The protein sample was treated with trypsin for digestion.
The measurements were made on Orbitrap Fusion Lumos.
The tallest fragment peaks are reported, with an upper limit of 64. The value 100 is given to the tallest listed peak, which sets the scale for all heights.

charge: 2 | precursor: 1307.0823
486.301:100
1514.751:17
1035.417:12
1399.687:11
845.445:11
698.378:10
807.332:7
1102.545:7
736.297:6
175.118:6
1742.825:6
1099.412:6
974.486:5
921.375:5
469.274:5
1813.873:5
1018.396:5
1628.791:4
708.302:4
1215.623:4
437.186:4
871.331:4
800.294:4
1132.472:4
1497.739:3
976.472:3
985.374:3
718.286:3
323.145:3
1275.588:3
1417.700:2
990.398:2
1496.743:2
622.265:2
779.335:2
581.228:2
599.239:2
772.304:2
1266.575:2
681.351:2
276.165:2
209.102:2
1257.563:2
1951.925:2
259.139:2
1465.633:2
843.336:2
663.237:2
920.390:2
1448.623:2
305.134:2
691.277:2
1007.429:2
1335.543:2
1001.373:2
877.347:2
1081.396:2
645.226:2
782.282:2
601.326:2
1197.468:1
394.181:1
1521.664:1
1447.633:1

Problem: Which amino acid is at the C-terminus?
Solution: The residue is arginine (R).

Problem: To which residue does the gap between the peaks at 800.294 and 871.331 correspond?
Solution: The difference is 71.037, which corresponds to alanine (A), residue mass 71.037.

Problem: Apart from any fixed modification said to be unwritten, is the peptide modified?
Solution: Yes. What should be reported: oxidation on M3 and oxidation on W13.

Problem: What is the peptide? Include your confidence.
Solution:
1) TGM[Oxidation]GDGQHANNPW[Oxidation]LQEFPDPITR, probability 90%

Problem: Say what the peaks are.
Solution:
| m/z | ion |
|---|---|
| 175.118 | y1 |
| 209.102 | internal HA |
| 259.139 | y2-NH3 |
| 276.165 | y2 |
| 323.145 | internal GQH |
| 394.181 | internal GQHA |
| 437.186 | internal HANN |
| 469.274 | y4-NH3 |
| 486.301 | y4 |
| 599.239 | b7-CH4SO |
| 601.326 | y5 |
| 645.226 | b7-H2O |
| 663.237 | b7 |
| 681.351 | y6-NH3 |
| 698.378 | y6 |
| 736.297 | b8-CH4SO |
| 772.304 | a8 |
| 782.282 | b8-H2O |
| 800.294 | b8 |
| 807.332 | b9-CH4SO |
| 843.336 | a9 |
| 845.445 | y7 |
| 871.331 | b9 |
| 921.375 | b10-CH4SO |
| 974.486 | y8 |
| 985.374 | b10 |
| 1035.417 | b11-CH4SO |
| 1081.396 | b11-H2O |
| 1099.412 | b11 |
| 1102.545 | y9 |
| 1132.472 | b12-CH4SO |
| 1215.623 | y10 |
| 1399.687 | y11-H2O |
| 1417.700 | y11 |
| 1447.633 | b14-CH4SO |
| 1496.743 | y12-H2O |
| 1497.739 | y12-NH3 |
| 1514.751 | y12 |
| 1628.791 | y13 |
| 1742.825 | y14 |
| 1813.873 | y15 |